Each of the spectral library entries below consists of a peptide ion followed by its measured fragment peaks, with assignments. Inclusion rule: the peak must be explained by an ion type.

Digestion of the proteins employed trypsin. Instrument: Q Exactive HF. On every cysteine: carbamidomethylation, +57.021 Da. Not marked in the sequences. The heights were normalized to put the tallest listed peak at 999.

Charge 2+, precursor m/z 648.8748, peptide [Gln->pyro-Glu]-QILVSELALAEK
m=102.055 i=220 (imm. E)
m=129.102 i=588 (y1-H2O)
m=130.086 i=281 (y1-NH3)
m=147.112 i=623 (y1)
m=197.129 i=192 (a2)
m=258.145 i=216 (y2-H2O)
m=338.207 i=541 (b3)
m=347.194 i=284 (y3)
m=401.203 i=245 (internal SELA)
m=437.277 i=167 (b4)
m=460.279 i=187 (y4)
m=531.312 i=241 (y5)
m=644.396 i=216 (y6)
m=773.433 i=177 (y7)
m=860.470 i=999 (y8)
m=959.532 i=232 (y9)
Est. probability: 99%